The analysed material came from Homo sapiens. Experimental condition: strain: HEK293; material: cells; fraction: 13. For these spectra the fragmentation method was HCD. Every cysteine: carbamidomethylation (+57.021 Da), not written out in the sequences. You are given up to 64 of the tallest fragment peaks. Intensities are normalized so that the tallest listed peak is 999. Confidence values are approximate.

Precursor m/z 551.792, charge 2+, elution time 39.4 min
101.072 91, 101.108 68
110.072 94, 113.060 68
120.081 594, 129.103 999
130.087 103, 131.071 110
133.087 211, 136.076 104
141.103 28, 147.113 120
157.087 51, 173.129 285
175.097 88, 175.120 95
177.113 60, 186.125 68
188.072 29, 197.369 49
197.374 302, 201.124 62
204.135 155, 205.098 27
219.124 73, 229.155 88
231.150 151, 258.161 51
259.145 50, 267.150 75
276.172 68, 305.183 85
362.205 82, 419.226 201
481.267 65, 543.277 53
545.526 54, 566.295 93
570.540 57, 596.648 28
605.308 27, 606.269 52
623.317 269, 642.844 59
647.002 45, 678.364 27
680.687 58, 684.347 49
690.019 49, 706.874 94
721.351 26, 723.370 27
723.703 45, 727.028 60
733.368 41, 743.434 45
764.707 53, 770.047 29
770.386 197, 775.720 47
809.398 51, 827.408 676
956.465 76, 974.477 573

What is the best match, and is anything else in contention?
KFGFGFGGTGK
Confidence: very strong

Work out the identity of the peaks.
101.108 a1 | 120.081 imm. F | 129.103 y1-H2O | 130.087 y1-NH3 | 147.113 y1 | 186.125 y2-H2O | 204.135 y2 | 205.098 FG internal | 258.161 b2-H2O | 259.145 b2-NH3 | 276.172 b2 | 305.183 y3 | 362.205 y4 | 419.226 y5 | 543.277 precursor-NH3++ | 566.295 y6 | 605.308 y7-H2O | 623.317 y7 | 684.347 b6 | 723.370 b7-H2O | 770.386 y8 | 809.398 y9-H2O | 827.408 y9 | 956.465 b10 | 974.477 y10

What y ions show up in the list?
y1, y2, y3, y4, y5, y6, y7, y8, y9 and y10.

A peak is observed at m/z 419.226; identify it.
The signal at m/z 419.226 is annotated y5: the last 5 residues (GGTGK), charge 1+.

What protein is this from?
ATP-dependent RNA helicase DDX1 (DDX1, Q92499), residues 162 to 172.

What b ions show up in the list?
b2, b6 and b10.